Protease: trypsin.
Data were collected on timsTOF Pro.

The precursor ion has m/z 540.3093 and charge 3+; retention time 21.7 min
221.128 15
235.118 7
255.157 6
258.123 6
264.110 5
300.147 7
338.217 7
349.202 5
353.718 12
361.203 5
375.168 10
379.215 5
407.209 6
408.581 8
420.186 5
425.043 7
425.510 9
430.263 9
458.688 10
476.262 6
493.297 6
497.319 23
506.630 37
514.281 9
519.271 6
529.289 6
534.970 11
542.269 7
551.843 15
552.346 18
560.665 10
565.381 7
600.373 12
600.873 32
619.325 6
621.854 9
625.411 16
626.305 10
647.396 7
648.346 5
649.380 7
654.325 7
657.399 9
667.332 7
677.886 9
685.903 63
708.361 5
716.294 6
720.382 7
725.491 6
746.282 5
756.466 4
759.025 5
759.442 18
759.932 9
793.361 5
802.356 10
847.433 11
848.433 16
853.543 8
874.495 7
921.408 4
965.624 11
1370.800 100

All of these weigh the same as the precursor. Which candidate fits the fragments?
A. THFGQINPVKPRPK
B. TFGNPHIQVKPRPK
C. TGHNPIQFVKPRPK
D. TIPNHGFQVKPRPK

B: TFGNPHIQVKPRPK. Matched b and y ions by option: 3 for A, 10 for B, 3 for C and 3 for D.

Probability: 99%
Peak assignments: [(221.128, "a2"), (420.186, "b4"), (476.262, "int. PHIQ"), (497.319, "y4"), (506.630, "y13 3+"), (551.843, "y9 2+"), (552.346, "y9 2+ M+1"), (600.373, "y10 2+"), (625.411, "y5"), (657.399, "y11 2+"), (685.903, "y12 2+"), (759.442, "y13 2+"), (965.624, "y8"), (1370.800, "y12")]